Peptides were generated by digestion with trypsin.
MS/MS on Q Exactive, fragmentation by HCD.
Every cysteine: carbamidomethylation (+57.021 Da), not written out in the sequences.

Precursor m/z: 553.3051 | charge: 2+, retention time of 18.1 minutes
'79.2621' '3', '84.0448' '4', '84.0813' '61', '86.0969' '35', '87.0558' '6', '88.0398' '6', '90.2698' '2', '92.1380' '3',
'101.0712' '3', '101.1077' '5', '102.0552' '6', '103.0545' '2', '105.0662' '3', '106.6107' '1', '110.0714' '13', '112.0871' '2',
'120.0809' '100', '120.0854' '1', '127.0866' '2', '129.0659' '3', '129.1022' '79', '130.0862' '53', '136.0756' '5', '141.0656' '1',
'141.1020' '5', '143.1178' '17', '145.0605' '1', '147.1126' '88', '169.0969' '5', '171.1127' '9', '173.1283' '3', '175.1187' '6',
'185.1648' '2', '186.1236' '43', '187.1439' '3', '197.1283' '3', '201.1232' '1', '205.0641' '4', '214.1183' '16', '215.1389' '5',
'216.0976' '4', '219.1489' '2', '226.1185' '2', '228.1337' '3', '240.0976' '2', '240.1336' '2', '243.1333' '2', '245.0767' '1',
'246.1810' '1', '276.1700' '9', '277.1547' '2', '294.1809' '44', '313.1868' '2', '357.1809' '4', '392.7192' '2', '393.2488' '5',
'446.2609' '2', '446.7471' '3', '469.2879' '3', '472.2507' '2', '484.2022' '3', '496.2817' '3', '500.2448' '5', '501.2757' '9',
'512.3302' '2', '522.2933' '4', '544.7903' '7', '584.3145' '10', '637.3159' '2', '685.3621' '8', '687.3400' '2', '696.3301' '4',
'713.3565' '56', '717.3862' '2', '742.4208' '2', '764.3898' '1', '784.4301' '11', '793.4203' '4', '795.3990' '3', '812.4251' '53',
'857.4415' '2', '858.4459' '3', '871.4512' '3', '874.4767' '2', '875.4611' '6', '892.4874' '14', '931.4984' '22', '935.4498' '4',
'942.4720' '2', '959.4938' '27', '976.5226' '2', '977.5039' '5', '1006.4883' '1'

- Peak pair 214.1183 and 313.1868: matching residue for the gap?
  The distance between the peaks is 99.0685, which fits the residue mass of valine (V), 99.0684.

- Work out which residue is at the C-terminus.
  K, that is, lysine.

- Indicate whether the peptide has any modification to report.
  The answer is no.

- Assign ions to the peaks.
  147.11 is y1 +K, 294.18 is y2 +F, 393.25 is y3 +V, 522.29 is y4 +E, 637.32 is y5 +D, 793.42 is y6 +R, 892.49 is y7 +V, 446.75 is y7^2, 496.28 is y8^2 +V, 214.12 is b2 +NV, 313.19 is b3 +V, 469.29 is b4 +R, 584.31 is b5 +D, 713.36 is b6 +E, 357.18 is b6^2, 812.43 is b7 +V, 959.49 is b8 +F, 129.10 is y1-H2O, 130.09 is y1-NH3, 276.17 is y2-H2O, 277.15 is y2-NH3, 874.48 is y7-H2O, 875.46 is y7-NH3, 696.33 is b6-NH3, 795.40 is b7-NH3, 942.47 is b8-NH3, 87.06 is a1, 186.12 is a2, 685.36 is a6, 784.43 is a7, 931.50 is a8, 544.79 is prec-NH3^2, 245.08 is int. DE, 500.24 is int. VRDE, 84.04 is immonium E-H2O, 84.08 is immonium K-NH3, 88.04 is immonium D, 101.11 is immonium K, 102.06 is immonium E, 112.09 is immonium R-NH3, 120.08 is immonium F

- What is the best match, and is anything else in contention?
  1. NVVRDEVFK	high

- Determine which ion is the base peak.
  The identity of the m/z 120.0809 peak is immonium F: the immonium ion of phenylalanine.